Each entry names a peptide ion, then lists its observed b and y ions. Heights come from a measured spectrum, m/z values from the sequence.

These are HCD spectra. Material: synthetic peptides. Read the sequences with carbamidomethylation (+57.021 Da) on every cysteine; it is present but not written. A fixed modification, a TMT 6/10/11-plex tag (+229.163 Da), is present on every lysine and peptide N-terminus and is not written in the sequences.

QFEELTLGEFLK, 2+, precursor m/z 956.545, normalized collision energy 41
358.229 100 b1
376.276 76 y1
489.360 32 y2
505.297 37 b2
634.340 62 b3
636.428 31 y3
763.382 96 b4
765.471 10 y4
822.492 35 y5
876.466 46 b5
935.576 16 y6
977.514 36 b6
1036.624 14 y7
1090.598 9 b7
1147.620 10 b8
1149.708 6 y8
1276.662 13 b9
1278.751 3 y9
1407.793 3 y10
1423.731 3 b10
1554.862 3 y11

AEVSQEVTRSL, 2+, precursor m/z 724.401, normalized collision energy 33
132.102 2 y1
219.134 15 y2
301.207 41 b1
375.235 9 y3
430.250 66 b2
476.283 10 y4
529.318 41 b3
575.351 40 y5
615.338 100 b9²⁺
616.350 19 b4
658.854 38 b10²⁺
704.394 9 y6
744.409 27 b5
832.452 6 y7
873.452 56 b6
919.484 26 y8
972.520 25 b7
1018.553 29 y9
1073.568 9 b8
1147.595 20 y10

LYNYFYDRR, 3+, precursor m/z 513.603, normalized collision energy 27
166.114 100 y2²⁺
175.119 11 y1
223.627 7 y3²⁺
305.159 3 y4²⁺
331.220 5 y2
343.254 5 b1
378.693 3 y5²⁺
446.247 5 y3
460.225 3 y6²⁺
506.318 6 b2
598.778 3 y8²⁺
609.310 6 y4
620.361 22 b3
682.845 10 b8²⁺
783.424 18 b4
930.492 4 b5
1093.556 1 b6
1208.583 18 b7

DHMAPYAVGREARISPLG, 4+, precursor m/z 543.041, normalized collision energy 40
189.123 2 y2
241.632 20 b2²⁺
286.176 8 y3
307.152 11 b3²⁺
342.670 5 b4²⁺
345.197 34 b1
373.208 2 y4
482.256 100 b2
528.301 1 y10²⁺
577.836 3 y11²⁺
613.354 11 y12²⁺
684.334 6 b4
694.886 22 y13²⁺
713.430 4 y7
743.412 46 y14²⁺
778.931 10 y15²⁺
842.473 2 y8
844.451 2 y16²⁺

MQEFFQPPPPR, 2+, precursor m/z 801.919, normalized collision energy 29
175.119 9 y1
272.172 6 y2
361.211 49 b1
369.224 16 y3
466.277 21 y4
489.269 21 b2
563.330 100 y5
618.312 40 b3
691.389 14 y6
765.380 38 b4
838.457 18 y7
912.449 26 b5
985.525 23 y8
1040.507 83 b6
1114.568 11 y9
1137.560 8 b7
1242.627 20 y10

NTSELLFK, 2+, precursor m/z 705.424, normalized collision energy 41
344.213 45 b1
376.276 56 y1
445.261 22 b2
523.344 51 y2
532.293 23 b3
636.428 30 y3
661.335 100 b4
749.512 17 y4
774.419 66 b5
878.555 6 y5
887.504 32 b6
965.587 7 y6
1034.572 9 b7
1066.635 6 y7

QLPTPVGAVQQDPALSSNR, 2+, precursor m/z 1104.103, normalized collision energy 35
175.119 4 y1
289.162 1 y2
358.229 54 b1
376.194 1 y3
463.226 4 y4
471.313 34 b2
568.366 2 b3
576.310 2 y5
669.413 12 b4
744.400 100 y7
769.900 1 y15²⁺
859.427 2 y8
865.534 4 b6
922.556 2 b7
987.485 2 y9
993.593 4 b8
1092.661 3 b9
1115.544 4 y10
1214.612 2 y11
1220.720 2 b10
1285.650 2 y12
1342.671 8 y13
1348.779 1 b11
1441.739 1 y14
1463.806 10 b12
1538.792 10 y15
1639.840 2 y16
1736.893 18 y17
1849.977 3 y18

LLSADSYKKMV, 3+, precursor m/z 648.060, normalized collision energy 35
343.254 35 b1
456.338 17 b2
482.325 5 y4²⁺
543.370 6 b3
563.857 3 y5²⁺
606.385 11 y3
607.373 100 y6²⁺
614.407 5 b4
664.886 5 y7²⁺
668.897 7 b8²⁺
700.405 6 y8²⁺
729.434 42 b5
743.921 22 y9²⁺
800.463 34 y10²⁺
816.466 5 b6
979.530 1 b7
1328.765 2 y7
1486.834 2 y9